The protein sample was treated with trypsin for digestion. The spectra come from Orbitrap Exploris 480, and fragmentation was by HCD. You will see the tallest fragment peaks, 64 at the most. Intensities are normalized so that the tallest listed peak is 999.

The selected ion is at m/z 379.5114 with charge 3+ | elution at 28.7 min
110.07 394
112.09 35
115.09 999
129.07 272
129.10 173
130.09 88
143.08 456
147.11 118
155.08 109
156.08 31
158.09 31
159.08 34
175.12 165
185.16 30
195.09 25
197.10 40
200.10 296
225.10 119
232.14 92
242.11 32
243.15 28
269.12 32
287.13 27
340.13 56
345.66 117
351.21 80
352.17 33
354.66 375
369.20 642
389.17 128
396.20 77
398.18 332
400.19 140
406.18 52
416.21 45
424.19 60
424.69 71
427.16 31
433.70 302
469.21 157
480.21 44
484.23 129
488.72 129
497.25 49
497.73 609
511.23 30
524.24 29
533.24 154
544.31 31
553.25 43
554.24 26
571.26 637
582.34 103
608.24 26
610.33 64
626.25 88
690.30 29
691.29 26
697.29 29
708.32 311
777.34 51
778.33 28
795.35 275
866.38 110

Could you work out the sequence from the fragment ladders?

The neutral mass calculated from the precursor m/z 379.5114 and charge 3+ is 1135.512 Da.

Starting from water plus a proton (19.018), the y series reads from the C-terminus:
y1 175.12: +156.10 = R
y2 232.14: +57.02 = G
y3 369.20: +137.06 = H
y4 484.23: +115.03 = D
y5 571.26: +87.03 = S
y6 708.32: +137.06 = H
y7 795.35: +87.03 = S
y8 866.38: +71.03 = A
Subtracting the last y ion from MH+: 270.14 = a gap that fits N + R (order open)

The b series is read from the N-terminus and starts from a proton (1.007):
b2 143.08: +142.07 = maybe A + A
b3 200.10: +57.02 = G

b 200.10 plus y 866.38 differs from the neutral mass plus two protons by 71.05 = A

Together the steps give [gap 142.07]GAASHSDHGR, with each open stretch written as its mass.

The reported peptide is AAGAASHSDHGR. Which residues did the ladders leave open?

The gap of 142.07 is AA, calculated 142.074.
The peptide's calculated mass is 1135.512 Da.

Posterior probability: 0.99
Explained peaks:
110.07 imm. H
112.09 imm. R-NH3
115.09 a2
129.07 int(AG)
143.08 b2
158.09 y1-NH3
159.08 int(AS)
175.12 y1
195.09 int(HG)
197.10 int(SH-CO)
200.10 b3
225.10 int(SH)
232.14 y2
287.13 int(GAAS)
340.13 int(HSD)
345.66 y6-H2O++
352.17 y3-NH3
354.66 y6++
369.20 y3
389.17 y7-H2O++
398.18 y7++
424.69 y8-H2O++
427.16 int(SHSD)
433.70 y8++
469.21 y9++
484.23 y4
488.72 y10-H2O++
497.73 y10++
524.24 y11-H2O++
533.24 y11++
553.25 y5-H2O
554.24 y5-NH3
571.26 y5
690.30 y6-H2O
691.29 y6-NH3
708.32 y6
777.34 y7-H2O
795.35 y7
866.38 y8